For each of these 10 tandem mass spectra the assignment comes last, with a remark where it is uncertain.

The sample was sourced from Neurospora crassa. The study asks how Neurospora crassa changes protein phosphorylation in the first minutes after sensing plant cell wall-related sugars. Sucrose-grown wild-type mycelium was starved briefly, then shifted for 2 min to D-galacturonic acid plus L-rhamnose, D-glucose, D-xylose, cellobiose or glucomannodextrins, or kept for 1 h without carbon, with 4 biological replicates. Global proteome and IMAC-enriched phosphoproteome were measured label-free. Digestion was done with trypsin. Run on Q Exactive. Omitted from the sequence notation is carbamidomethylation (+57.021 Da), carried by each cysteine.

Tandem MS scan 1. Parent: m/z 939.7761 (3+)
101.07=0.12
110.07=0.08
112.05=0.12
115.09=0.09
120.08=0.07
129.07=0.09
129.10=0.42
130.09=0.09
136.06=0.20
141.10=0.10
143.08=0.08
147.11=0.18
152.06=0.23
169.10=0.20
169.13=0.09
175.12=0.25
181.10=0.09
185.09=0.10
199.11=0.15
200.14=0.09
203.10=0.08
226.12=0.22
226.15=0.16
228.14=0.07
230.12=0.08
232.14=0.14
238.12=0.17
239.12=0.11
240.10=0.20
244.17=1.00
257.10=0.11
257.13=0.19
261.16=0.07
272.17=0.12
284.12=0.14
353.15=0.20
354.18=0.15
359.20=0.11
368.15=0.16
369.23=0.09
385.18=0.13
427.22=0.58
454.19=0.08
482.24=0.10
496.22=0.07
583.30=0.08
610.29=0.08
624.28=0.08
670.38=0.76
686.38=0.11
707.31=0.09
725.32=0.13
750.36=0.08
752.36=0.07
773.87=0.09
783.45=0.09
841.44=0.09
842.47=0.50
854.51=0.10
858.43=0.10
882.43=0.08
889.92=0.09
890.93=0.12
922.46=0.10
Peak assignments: 244.17 = y2; 670.38 = y6; 427.22 = internal PTLD; 129.10 = y1-H2O; 147.11 = y1; 226.15 = y2-H2O; 354.18 = internal PQQ; 284.12 = internal PAD; 385.18 = internal QQQ; 101.07 = Q immonium; 359.20 = y3; 854.51 = y8; 185.09 = b2-H2O; 482.24 = internal PQQQ; 783.45 = y7; 130.09 = y1-NH3; 610.29 = internal PQQQQ; 203.10 = b2
Interpretation: TTSPADST[Phospho]PQQQQQQQQAIPTLDPK via the M+1 peak [0.30]; else TTS[Phospho]PADSTPQQQQQQQQAIPTLDPK via the M+1 peak [0.15]; else TTSPADS[Phospho]TPQQQQQQQQAIPTLDPK via the M+1 peak [0.15]; else T[Phospho]TSPADSTPQQQQQQQQAIPTLDPK via the M+1 peak [0.05]
Positional isomers that this scan does not fully resolve.
Measured neutral mass: 2816.306 Da (M+1 peak)

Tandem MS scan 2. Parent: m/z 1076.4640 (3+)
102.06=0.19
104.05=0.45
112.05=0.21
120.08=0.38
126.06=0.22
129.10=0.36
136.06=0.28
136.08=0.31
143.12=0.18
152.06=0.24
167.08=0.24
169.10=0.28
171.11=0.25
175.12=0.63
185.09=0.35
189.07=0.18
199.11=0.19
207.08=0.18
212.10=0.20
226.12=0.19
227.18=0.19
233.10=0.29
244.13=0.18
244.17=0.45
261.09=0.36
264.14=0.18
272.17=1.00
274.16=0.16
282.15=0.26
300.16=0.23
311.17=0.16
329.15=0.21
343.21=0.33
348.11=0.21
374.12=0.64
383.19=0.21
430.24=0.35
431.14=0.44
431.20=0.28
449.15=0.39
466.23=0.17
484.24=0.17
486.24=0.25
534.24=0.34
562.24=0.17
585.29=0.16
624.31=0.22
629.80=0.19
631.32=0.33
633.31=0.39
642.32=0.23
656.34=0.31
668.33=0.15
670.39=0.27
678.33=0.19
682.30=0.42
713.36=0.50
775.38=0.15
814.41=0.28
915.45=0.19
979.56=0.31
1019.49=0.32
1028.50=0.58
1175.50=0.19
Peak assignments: 272.17 = y2; 374.12 = b3-H2O; 175.12 = y1; 713.36 = y7; 104.05 = M immonium; 431.14 = b4-H2O; 682.30 = y13++; 633.31 = y13-H3PO4++; 449.15 = b4; 261.09 = b2; 430.24 = y4; 534.24 = a5; 343.21 = y3; 656.34 = y6; 233.10 = a2; 814.41 = y8; 282.15 = internal PPS; 300.16 = internal PTT; 102.06 = a1; 915.45 = y9; 226.12 = internal TAA-H2O; 244.13 = internal TAA; 264.14 = internal PPS-H2O; 562.24 = b5
Interpretation: EMMGIPTTTTTTAATTSS[Phospho]PPSS[Phospho]TTGPESAPR via the M+1 peak [0.15]; else EMMGIPTTTTTTAATTSS[Phospho]PPS[Phospho]STTGPESAPR via the M+1 peak [0.10]; else EMMGIPTTTTTTAATTS[Phospho]SPPSS[Phospho]TTGPESAPR via the M+1 peak [0.05]; else EMMGIPT[Phospho]TTTTTAATTSSPPSS[Phospho]TTGPESAPR via the M+1 peak [0.05]
Positional isomers that this scan does not fully resolve.
Measured neutral mass: 3226.370 Da (M+1 peak)

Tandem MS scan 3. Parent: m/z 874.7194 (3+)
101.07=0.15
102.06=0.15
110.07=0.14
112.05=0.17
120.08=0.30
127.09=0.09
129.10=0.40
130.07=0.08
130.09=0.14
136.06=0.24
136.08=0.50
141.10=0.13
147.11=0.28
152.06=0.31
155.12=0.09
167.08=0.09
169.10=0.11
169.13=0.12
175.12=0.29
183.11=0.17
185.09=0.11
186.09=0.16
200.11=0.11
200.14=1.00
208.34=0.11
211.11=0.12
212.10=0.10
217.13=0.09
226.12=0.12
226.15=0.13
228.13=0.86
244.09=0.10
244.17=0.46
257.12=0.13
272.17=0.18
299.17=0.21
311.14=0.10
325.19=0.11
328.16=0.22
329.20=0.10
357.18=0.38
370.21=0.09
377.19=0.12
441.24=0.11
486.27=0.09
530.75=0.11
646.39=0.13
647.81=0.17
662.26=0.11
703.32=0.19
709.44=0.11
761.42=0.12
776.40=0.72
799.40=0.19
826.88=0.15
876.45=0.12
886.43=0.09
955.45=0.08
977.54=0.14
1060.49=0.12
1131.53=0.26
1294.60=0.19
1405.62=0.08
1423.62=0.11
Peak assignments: 200.14 = a2; 228.13 = b2; 244.17 = y2; 129.10 = y1-H2O; 120.08 = F immonium; 147.11 = y1; 328.16 = internal NAAA; 299.17 = b3; 1294.60 = b14; 799.40 = y7; 101.07 = Q immonium; 102.06 = E immonium; 130.09 = y1-NH3; 226.15 = y2-H2O; 257.12 = internal NAA; 211.11 = b2-NH3; 441.24 = b5; 370.21 = b4; 886.43 = y8; 486.27 = y4; 955.45 = y9-H3PO4
Interpretation: LNAAAPFSSSSSSSSSVS[Phospho]SPSENQPK via the M+2 peak [0.50]; else LNAAAPFSSSSSSSSS[Phospho]VSSPSENQPK via the M+2 peak [0.10]; else LNAAAPFSSSSSSSS[Phospho]SVSSPSENQPK via the M+2 peak [0.05]; else LNAAAPFSSSSSSSSSVSS[Phospho]PSENQPK via the M+2 peak [0.05]
Positional isomers that this scan does not fully resolve.
Measured neutral mass: 2621.136 Da (M+2 peak)

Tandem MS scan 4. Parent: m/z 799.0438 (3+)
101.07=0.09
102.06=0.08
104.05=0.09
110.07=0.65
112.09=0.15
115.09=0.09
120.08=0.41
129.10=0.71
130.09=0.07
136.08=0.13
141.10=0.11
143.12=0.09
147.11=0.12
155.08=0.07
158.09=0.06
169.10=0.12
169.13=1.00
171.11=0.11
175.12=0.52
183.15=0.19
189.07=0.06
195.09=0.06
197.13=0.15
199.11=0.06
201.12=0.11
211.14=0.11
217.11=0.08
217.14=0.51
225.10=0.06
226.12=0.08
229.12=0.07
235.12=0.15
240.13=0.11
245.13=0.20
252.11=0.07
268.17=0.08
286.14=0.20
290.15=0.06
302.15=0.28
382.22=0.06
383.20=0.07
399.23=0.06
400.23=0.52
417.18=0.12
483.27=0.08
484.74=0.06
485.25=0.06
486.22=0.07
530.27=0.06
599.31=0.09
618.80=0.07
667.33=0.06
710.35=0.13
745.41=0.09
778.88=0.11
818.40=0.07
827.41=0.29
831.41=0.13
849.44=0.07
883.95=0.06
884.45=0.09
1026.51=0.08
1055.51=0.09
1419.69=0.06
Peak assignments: 110.07 = H immonium; 400.23 = y3; 175.12 = y1; 217.14 = a2; 827.41 = y15-H3PO4++; 302.15 = b3; 245.13 = b2; 286.14 = internal GLD; 183.15 = internal LP-CO; 112.09 = R-NH3 immonium; 235.12 = internal PH; 831.41 = y7-H3PO4; 136.08 = Y immonium; 710.35 = y13-H3PO4++; 417.18 = internal MGLD; 171.11 = internal GL; 778.88 = y14-H3PO4++; 211.14 = internal LP; 201.12 = internal LS; 143.12 = internal GL-CO; 1055.51 = y9-H3PO4; 101.07 = Q immonium; 884.45 = y16-H3PO4++ iso1; 104.05 = M immonium; 599.31 = internal PHGGHL; 226.12 = internal PQ; 483.27 = y4-H3PO4; 1026.51 = y19-H3PO4++; 383.20 = y3-NH3; 252.11 = internal HGG; 229.12 = internal LD; 486.22 = internal PHGGH; 189.07 = internal MG; 158.09 = y1-NH3; 195.09 = internal HG; 883.95 = y16-H3PO4++; 484.74 = y8-H3PO4++; 225.10 = internal SH; 399.23 = internal GLDL; 530.27 = b5; 1419.69 = y13-H3PO4
Interpretation: LMGLDLPHGGHLSHGYQT[Phospho]PQR via the M+1 peak [0.98]
PTMs: phosphorylation on T18
Calculated monoisotopic mass: 2393.1100 Da
Matched intensity: 62%
Protein's organism: Neurospora crassa
Measured neutral mass: 2394.110 Da (M+1 peak)

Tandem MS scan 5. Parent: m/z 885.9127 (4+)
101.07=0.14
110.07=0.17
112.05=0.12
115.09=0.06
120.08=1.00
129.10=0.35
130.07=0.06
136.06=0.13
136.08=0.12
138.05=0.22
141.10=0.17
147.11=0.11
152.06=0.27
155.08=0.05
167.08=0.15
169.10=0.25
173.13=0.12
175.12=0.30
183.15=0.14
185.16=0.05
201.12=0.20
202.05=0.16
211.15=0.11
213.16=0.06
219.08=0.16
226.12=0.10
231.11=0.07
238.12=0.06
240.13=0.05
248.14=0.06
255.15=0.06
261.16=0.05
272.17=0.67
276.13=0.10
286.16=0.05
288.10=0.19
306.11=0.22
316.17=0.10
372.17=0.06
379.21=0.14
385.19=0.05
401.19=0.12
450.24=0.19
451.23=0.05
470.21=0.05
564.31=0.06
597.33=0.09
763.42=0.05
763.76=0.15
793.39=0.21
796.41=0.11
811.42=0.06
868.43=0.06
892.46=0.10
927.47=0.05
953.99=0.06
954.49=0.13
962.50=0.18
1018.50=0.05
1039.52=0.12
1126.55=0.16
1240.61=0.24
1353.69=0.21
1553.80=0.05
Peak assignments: 120.08 = F immonium; 175.12 = y1; 1240.61 = y10; 793.39 = y6; 1353.69 = y11; 110.07 = H immonium; 1126.55 = y9; 101.07 = Q immonium; 1039.52 = y8; 226.12 = y3++; 892.46 = y7; 213.16 = b2; 564.31 = y4; 286.16 = y2-H2O; 451.23 = y3; 185.16 = a2
Interpretation: VLKQVHPDT[Phospho]GIS[Phospho]NRAMS[Phospho]ILNSFVNDIFER [0.65]
Measured neutral mass: 3539.622 Da

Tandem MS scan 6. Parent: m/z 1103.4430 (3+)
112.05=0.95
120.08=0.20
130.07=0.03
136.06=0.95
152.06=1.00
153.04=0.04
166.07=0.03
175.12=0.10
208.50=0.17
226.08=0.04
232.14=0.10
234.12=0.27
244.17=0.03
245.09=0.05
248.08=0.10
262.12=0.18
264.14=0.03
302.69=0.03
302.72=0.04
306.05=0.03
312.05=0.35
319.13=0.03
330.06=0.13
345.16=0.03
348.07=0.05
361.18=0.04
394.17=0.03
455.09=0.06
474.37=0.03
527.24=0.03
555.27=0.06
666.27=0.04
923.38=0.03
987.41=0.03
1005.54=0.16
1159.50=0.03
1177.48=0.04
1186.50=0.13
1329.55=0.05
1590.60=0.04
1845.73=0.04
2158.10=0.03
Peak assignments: 234.12 = a2; 120.08 = F immonium; 262.12 = b2; 1186.50 = y28-H3PO4++; 175.12 = y1; 232.14 = y2; 555.27 = y5; 245.09 = b2-NH3; 1329.55 = y16; 361.18 = y3; 1590.60 = y19; 1845.73 = y22; 666.27 = b6; 345.16 = b3-H2O; 923.38 = y22++; 987.41 = y10
Interpretation: NFTDTSTAPTTTGS[Phospho]PSASSSGGGGGGGGSCAGHEGR via the M+1 peak [0.55]; else NFTDTSTAPT[Phospho]TTGSPSASSSGGGGGGGGSCAGHEGR via the M+1 peak [0.10]; else NFTDTSTAPTTT[Phospho]GSPSASSSGGGGGGGGSCAGHEGR via the M+1 peak [0.10]; else NFTDTSTAPTT[Phospho]TGSPSASSSGGGGGGGGSCAGHEGR via the M+1 peak [0.10]
Positional isomers that this scan does not fully resolve.
Protein's organism: Neurospora crassa
Measured neutral mass: 3307.307 Da (M+1 peak)

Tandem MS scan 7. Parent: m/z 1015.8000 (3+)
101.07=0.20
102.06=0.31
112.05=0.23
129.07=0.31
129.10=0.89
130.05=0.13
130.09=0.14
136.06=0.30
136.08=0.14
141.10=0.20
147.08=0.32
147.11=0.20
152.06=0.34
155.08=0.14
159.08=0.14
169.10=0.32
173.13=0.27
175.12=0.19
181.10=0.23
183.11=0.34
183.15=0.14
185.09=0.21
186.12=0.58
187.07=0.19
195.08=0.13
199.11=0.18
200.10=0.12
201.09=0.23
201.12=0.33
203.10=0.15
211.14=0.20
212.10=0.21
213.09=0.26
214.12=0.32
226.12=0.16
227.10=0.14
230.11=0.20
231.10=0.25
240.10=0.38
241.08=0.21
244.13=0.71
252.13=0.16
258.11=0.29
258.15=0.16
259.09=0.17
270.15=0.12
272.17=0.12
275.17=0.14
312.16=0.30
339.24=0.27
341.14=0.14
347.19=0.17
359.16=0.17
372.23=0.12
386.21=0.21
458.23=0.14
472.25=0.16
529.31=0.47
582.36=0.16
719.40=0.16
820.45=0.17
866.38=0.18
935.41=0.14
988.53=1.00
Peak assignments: 988.53 = y9; 129.10 = y1-H2O; 102.06 = E immonium; 386.21 = y3-H2O; 147.11 = y1; 101.07 = Q immonium; 866.38 = b7; 820.45 = y7; 258.15 = y2-NH3; 472.25 = b4; 719.40 = y6; 935.41 = b8-H2O; 130.09 = y1-NH3; 275.17 = y2
Interpretation: LRSDS[Phospho]NLSSSGDAGAAEETQPATTTLEQK via the M+1 peak [0.50]; else LRS[Phospho]DSNLSSSGDAGAAEETQPATTTLEQK via the M+1 peak [0.15]; else LRSDSNLS[Phospho]SSGDAGAAEETQPATTTLEQK via the M+1 peak [0.05]
Positional isomers that this scan does not fully resolve.
Measured neutral mass: 3044.378 Da (M+1 peak)

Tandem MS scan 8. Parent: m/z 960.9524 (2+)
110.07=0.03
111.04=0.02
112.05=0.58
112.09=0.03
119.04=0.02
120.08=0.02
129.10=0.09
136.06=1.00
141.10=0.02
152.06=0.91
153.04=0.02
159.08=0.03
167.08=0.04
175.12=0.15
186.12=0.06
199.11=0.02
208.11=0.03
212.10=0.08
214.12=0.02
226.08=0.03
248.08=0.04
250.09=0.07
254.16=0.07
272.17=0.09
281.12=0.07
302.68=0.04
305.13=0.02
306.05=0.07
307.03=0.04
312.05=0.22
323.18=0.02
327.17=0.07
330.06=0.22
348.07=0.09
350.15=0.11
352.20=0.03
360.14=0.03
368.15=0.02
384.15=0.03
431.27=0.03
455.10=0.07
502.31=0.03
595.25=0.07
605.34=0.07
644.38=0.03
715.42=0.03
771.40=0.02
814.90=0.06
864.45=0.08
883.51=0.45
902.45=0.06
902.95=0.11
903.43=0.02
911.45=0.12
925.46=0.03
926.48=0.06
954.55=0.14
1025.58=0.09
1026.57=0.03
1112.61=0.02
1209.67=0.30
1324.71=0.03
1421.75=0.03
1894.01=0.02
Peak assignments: 883.51 = y10; 1209.67 = y14; 175.12 = y1; 954.55 = y11; 911.45 = precursor-H3PO4++; 1025.58 = y12; 327.17 = internal PSAA; 605.34 = y14++; 644.38 = y7; 159.08 = b2; 502.31 = y5; 431.27 = y4; 715.42 = y8; 112.09 = R-NH3 immonium; 1112.61 = y13; 214.12 = internal AAA
Interpretation: SASSS[Phospho]PNPSAAPAAAAAAGKR via the M+1 peak [0.45]; else S[Phospho]ASSSPNPSAAPAAAAAAGKR via the M+1 peak [0.25]; else SASS[Phospho]SPNPSAAPAAAAAAGKR via the M+1 peak [0.20]; else SAS[Phospho]SSPNPSAAPAAAAAAGKR via the M+1 peak [0.10]
Positional isomers that this scan does not fully resolve.
Protein's organism: Neurospora crassa
Measured neutral mass: 1919.890 Da (M+1 peak)

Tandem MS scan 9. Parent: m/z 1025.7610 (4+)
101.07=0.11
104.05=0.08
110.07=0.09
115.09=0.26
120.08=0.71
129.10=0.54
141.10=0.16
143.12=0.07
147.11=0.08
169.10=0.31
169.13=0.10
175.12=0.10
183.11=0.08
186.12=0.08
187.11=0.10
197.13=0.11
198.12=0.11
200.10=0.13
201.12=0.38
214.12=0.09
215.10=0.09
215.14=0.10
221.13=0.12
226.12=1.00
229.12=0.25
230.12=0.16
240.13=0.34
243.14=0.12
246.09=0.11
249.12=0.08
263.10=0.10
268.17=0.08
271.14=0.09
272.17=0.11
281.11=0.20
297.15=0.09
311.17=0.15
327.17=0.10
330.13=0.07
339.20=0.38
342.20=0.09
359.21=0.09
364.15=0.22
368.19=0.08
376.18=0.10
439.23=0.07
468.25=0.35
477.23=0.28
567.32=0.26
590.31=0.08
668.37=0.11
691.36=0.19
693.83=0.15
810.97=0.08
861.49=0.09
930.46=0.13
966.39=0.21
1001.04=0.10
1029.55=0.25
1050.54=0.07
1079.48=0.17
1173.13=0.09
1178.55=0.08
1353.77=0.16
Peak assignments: 120.08 = F immonium; 129.10 = a2; 339.20 = internal PQI; 468.25 = internal PQIE; 477.23 = y4; 567.32 = internal PQIEV; 364.15 = internal TFD; 691.36 = y6; 230.12 = y4-H2O++; 101.07 = Q immonium; 668.37 = internal PQIEVT; 376.18 = y3; 1001.04 = y19-H3PO4++; 342.20 = internal IEV; 1173.13 = y22-H3PO4++; 590.31 = y5; 147.11 = y1; 104.05 = M immonium; 330.13 = internal DVD
Interpretation: GVPQIEVTFDVDANGIMNVSALEKGTGKT[Phospho]NQITITNDK via the M+2 peak [0.25]; else GVPQIEVTFDVDANGIMNVS[Phospho]ALEKGTGKTNQITITNDK via the M+2 peak [0.20]; else GVPQIEVTFDVDANGIMNVSALEKGT[Phospho]GKTNQITITNDK via the M+2 peak [0.05]
Positional isomers that this scan does not fully resolve.
Measured neutral mass: 4099.015 Da (M+2 peak)

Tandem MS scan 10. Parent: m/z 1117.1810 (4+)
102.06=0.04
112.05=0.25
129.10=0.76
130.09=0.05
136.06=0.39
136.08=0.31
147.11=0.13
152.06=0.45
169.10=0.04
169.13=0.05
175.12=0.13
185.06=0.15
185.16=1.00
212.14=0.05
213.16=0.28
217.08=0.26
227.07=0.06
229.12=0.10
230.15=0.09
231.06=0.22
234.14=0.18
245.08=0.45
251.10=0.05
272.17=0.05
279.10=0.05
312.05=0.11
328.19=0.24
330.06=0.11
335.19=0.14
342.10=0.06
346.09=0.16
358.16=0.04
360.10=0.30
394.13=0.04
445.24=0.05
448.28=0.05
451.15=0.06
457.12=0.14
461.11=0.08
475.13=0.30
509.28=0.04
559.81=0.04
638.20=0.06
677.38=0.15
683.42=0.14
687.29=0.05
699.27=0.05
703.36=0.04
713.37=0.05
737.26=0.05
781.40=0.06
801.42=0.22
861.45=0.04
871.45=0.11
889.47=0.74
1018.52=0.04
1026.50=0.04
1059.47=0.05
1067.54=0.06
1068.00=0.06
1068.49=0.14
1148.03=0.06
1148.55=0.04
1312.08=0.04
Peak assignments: 185.16 = a2; 129.10 = y1-H2O; 889.47 = y8; 245.08 = internal DE; 136.08 = Y immonium; 360.10 = internal DED; 475.13 = internal DEDD; 213.16 = b2; 217.08 = internal TD; 328.19 = b3; 801.42 = y15++; 231.06 = internal DD; 234.14 = y2; 346.09 = internal DDD; 677.38 = y6; 335.19 = y3; 147.11 = y1; 871.45 = y8-H2O; 229.12 = internal ID; 230.15 = internal TK; 461.11 = internal DDDD; 1148.03 = y21-H3PO4++; 342.10 = internal DED-H2O; 227.07 = internal DE-H2O; 451.15 = internal DDYG; 687.29 = b6; 212.14 = internal TK-H2O; 130.09 = y1-NH3; 445.24 = y8++; 448.28 = y4; 279.10 = internal DY; 251.10 = internal DY-CO; 861.45 = y16-NH3++; 358.16 = internal IDE; 559.81 = y10++; 509.28 = y9++; 102.06 = E immonium; 1026.50 = y19-H3PO4++; 703.36 = y13++
Interpretation: VIDEDDYGDDDDDDEDDDDQES[Phospho]DHPVATDTKPDTQLTSK via the M+2 peak [0.85]
PTMs: phosphorylation on S22
Calculated monoisotopic mass: 4462.6889 Da
Matched intensity: 72%
Protein's organism: Neurospora crassa
Measured neutral mass: 4464.695 Da (M+2 peak)